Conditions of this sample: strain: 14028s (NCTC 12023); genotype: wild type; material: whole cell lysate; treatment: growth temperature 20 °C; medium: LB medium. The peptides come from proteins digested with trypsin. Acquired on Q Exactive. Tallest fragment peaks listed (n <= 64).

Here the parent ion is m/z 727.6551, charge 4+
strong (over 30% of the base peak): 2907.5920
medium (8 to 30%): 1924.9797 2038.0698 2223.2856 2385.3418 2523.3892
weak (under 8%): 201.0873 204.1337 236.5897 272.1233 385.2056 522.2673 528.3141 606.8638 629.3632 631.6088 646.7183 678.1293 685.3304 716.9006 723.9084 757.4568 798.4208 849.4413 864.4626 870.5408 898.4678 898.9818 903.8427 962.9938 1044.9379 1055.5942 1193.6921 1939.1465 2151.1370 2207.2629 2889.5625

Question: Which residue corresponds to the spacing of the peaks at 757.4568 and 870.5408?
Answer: The step is 113.0840; leucine or isoleucine (L/I) has residue mass 113.0841 and matches it.

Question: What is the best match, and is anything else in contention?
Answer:
1. AEAIHYIGDLVQRTEVELLKTPNLGK (0.99)

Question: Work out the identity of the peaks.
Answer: 2907.5920 prec | 2523.3892 y22 | 1924.9797 b17 | 2038.0698 b18 | 2223.2856 y20 | 757.4568 y7 | 629.3632 y6 | 272.1233 b3 | 528.3141 y5 | 1055.5942 y19(2+) | 646.7183 y17(3+) | 2151.1370 b19 | 870.5408 y8 | 898.4678 b16(2+) | 685.3304 b6 | 201.0873 b2 | 522.2673 b5 | 798.4208 b7 | 204.1337 y2 | 864.4626 b23(3+) | 962.9938 b17(2+) | 385.2056 b4

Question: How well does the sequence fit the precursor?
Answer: The deviation from the calculated m/z of 727.6539 is +1.6 ppm.

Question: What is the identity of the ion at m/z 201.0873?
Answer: m/z 201.0873 is b2: the first 2 residues (AE), charge 1+.

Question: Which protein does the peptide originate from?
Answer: DNA-directed RNA polymerase subunit alpha (rpoA, P0A7Z7, Salmonella typhimurium), residues 272 to 297 (not unique: other genes encoding it, 2).